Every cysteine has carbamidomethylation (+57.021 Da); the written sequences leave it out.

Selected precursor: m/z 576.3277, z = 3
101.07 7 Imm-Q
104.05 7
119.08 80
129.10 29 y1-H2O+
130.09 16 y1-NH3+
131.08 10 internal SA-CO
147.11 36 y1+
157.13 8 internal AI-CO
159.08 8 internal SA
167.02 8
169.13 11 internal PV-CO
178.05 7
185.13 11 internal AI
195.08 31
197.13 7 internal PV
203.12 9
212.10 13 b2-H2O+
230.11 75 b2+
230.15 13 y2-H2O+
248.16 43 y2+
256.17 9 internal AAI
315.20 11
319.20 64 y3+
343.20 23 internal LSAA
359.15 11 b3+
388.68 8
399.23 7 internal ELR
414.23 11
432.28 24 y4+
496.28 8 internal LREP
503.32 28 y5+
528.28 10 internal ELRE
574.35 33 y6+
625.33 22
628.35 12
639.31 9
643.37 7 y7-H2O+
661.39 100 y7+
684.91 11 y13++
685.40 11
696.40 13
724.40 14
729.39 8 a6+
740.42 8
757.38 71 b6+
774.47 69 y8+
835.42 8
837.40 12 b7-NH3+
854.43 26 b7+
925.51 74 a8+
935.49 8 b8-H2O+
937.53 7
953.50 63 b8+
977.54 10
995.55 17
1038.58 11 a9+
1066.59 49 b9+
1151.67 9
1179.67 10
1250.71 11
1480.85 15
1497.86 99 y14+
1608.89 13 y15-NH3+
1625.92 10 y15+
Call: TQELREPVLSAAIATK, 99%
Modified residues: none | Theoretical neutral mass: 1725.9625 Da | Matched intensity: 77% | Backbone bonds with an ion: 13 of 15 | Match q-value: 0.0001 | Species: Homo sapiens | Observed mass: 1725.961 Da

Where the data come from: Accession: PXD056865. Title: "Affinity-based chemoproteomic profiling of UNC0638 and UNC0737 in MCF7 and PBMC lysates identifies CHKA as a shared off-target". The sample was taken from Homo sapiens. Proteins were digested with trypsin. Note that the instrument was Q Exactive. The software merged each recognised isotope cluster into one peak at charge 1.